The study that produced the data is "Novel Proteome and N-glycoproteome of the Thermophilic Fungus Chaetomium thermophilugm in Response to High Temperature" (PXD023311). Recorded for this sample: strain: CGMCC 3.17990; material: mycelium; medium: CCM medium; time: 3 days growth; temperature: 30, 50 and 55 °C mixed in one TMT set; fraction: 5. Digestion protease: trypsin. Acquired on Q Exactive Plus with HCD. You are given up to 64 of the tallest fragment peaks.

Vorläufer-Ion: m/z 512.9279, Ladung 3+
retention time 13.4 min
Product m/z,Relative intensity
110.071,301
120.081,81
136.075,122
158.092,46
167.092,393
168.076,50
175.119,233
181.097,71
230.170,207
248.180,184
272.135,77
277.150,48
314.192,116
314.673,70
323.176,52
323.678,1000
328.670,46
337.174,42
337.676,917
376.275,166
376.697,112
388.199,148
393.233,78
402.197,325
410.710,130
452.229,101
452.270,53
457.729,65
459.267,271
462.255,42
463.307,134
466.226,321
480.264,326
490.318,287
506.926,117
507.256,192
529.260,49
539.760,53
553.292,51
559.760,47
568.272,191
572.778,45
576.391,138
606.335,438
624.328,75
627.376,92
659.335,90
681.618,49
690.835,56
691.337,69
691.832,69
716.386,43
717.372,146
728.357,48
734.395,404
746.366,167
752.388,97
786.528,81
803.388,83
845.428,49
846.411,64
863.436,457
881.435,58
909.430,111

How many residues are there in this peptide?
A total of 10 residues.

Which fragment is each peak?
- 175.119: y1+ +R
- 459.267: y4+ +GLN
- 606.335: y5+ +F
- 734.395: y6+ +Q
- 863.436: y7+ +E
- 529.260: y8++ +H[+57.0215]
- 572.778: y9++ +S
- 393.233: b1+ +[+229.1629]-Y
- 480.264: b2+ +S
- 337.676: b3++ +H[+57.0215]
- 803.388: b4+ +E
- 402.197: b4++
- 466.226: b5++ +Q
- 539.760: b6++ +F
- 568.272: b7++ +G
- 158.092: y1-NH3+
- 272.135: y2-NH3+
- 717.372: y6-NH3+
- 845.428: y7-H2O+
- 846.411: y7-NH3+
- 462.255: b2-H2O+
- 328.670: b3-H2O++
- 559.760: b7-NH3++
- 452.270: a2+
- 506.926: parent-H2O+++
- 507.256: parent-NH3+++
- 110.071: imm H
- 120.081: imm F
- 136.075: imm Y
- 230.170: tag ion

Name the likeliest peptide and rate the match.
* [+229.1629]-YSH[+57.0215]EQFGLNR - 0.90

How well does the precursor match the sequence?
m/z (calc) = 512.9301; error = -4.2 ppm.

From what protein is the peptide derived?
Transketolase (CTHT_0066780, G0SGL7, Chaetomium thermophilum), residues 626 to 635.

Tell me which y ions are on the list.
y1, y4, y5, y6, y7, y8 and y9.

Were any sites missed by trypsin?
There are none.